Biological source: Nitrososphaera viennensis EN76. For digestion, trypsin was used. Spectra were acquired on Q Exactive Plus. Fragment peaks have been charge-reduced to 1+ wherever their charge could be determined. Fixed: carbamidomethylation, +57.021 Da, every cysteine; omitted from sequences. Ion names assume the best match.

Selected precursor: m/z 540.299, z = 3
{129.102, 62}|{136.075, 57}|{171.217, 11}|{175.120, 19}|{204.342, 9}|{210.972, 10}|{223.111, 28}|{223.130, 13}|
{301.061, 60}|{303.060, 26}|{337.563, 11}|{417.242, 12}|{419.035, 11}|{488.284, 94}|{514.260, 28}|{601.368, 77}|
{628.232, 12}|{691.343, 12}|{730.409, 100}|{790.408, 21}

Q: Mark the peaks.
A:
175.120,y(1)
417.242,y(3)
488.284,y(4)
601.368,y(5)
730.409,y(6)
691.343,b(6)
790.408,b(7)
136.075,immonium Y

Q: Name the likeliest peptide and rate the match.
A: YLKNGDVVEIAIER
Assignment confidence: 0.99